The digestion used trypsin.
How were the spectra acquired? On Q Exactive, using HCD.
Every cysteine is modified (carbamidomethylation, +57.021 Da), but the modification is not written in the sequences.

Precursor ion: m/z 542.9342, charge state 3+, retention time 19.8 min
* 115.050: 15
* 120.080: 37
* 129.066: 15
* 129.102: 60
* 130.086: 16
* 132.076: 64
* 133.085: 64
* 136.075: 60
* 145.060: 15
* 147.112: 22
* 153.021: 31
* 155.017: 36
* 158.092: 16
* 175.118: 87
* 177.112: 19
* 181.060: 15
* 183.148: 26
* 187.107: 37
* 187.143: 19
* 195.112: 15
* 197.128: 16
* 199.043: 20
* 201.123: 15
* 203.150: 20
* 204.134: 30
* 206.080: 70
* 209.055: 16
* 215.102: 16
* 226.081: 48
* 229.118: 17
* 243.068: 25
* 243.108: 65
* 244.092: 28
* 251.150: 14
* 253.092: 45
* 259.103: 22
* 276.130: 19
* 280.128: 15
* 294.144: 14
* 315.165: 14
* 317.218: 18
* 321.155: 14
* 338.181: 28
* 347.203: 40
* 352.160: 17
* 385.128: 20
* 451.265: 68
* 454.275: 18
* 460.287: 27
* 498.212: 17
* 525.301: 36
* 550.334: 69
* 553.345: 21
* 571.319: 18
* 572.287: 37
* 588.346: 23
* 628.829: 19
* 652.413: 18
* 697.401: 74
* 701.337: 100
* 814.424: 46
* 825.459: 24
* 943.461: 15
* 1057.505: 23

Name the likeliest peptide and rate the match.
{"NQIDVNEISCHLGK": 0.99}

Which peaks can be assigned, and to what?
147.112 -> y1, 204.134 -> y2, 317.218 -> y3, 454.275 -> y4, 701.337 -> y6, 814.424 -> y7, 943.461 -> y8, 1057.505 -> y9, 243.108 -> b2, 129.102 -> y1-H2O, 130.086 -> y1-NH3, 187.107 -> y2-NH3, 226.081 -> b2-NH3, 338.181 -> b3-H2O, 385.128 -> internal-SCH, 498.212 -> internal-ISCH

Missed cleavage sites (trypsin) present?
None were missed.